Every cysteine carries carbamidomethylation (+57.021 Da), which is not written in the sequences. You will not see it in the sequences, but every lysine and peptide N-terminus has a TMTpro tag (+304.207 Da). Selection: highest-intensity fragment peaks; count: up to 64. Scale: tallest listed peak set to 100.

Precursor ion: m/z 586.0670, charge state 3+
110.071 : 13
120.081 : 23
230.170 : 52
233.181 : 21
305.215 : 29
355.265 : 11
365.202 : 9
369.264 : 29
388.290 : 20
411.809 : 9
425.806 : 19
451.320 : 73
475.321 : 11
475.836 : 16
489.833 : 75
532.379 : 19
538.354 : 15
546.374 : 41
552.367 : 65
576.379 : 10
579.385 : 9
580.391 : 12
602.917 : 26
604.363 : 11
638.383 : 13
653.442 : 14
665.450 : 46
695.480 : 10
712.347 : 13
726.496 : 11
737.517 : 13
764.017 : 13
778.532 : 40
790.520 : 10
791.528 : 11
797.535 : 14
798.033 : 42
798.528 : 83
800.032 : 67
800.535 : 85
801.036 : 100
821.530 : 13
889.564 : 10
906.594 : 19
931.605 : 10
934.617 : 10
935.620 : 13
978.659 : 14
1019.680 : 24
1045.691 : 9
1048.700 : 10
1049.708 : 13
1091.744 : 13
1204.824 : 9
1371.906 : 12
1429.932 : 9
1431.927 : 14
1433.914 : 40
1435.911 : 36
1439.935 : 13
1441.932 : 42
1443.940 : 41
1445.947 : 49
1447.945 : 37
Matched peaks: y1 +K at 451.32; y2 +T at 552.37; y3 +L at 665.45; y4 +L at 778.53; y5 +Q at 906.59; y6 +L at 1019.68; b1 +K at 737.52; b1²⁺ at 369.26; b2²⁺ +L at 425.81; b3 +Q at 978.66; b3²⁺ at 489.83; b4 +L at 1091.74; b4²⁺ at 546.37; b5 +L at 1204.82; b5²⁺ at 602.92; b6²⁺ +T at 653.44; y5-NH3 at 889.56; parent-NH3³⁺ at 580.39; tag ion at 305.22
Match: KLQLLTK [0.99]
PTMs: only the fixed ones
Formula: C63[13C]21H149N13[15N]6O19
Calculated monoisotopic mass: 1755.1804 Da
Precursor mass error: -0.7 ppm
Intensity explained: 34%
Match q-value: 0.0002
Protein match: Axin interactor, dorsalization-associated protein (AIDA, Q96BJ3)
Measured neutral mass: 1755.179 Da
Residues the ladder does not order: none

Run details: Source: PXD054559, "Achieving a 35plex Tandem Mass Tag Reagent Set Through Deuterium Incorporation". The specimen is from Homo sapiens. Sample details: material: cells. Digested with trypsin. The peptide ions were fragmented by HCD.